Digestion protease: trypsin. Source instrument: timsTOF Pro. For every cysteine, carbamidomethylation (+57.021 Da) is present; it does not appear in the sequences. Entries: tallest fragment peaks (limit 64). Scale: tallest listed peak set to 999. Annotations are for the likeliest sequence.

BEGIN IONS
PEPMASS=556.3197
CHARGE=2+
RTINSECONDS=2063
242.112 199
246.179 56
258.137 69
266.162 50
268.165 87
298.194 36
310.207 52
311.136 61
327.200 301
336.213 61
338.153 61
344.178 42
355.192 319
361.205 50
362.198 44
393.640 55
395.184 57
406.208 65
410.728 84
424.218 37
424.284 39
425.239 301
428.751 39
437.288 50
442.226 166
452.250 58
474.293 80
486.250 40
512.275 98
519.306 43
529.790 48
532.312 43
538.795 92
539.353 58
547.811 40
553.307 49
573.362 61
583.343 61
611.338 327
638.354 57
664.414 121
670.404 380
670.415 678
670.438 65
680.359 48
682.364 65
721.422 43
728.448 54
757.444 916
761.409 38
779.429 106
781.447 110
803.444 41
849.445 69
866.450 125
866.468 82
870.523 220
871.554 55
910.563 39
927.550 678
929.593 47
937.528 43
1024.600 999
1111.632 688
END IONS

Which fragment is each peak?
{"246.179": "y2+", "361.205": "y3+", "474.293": "y4+", "573.362": "y5+", "670.415": "y6+", "757.444": "y7+", "870.523": "y8+", "927.550": "y9+", "1024.600": "y10+", "242.112": "b3+", "355.192": "b4+", "442.226": "b5+", "638.354": "b7+", "866.468": "b9+", "344.178": "y3-NH3+", "327.200": "y6-NH3++", "424.218": "b5-H2O+", "547.811": "precursor-NH3++", "1111.632": "precursor+", "268.165": "internal PGL", "425.239": "internal PVLD", "452.250": "internal PGLSP"}

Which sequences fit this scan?
1. SPGLSPVLDVK, firm, 99%

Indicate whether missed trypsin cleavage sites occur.
Missed cleavages: none.

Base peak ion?
The identity of the m/z 1024.600 peak is y10+: the last 10 residues (PGLSPVLDVK), charge 1+.

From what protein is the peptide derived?
Ribosomal silencing factor RsfS (rsfS, A0A0H3CCI2), residues 22 to 32.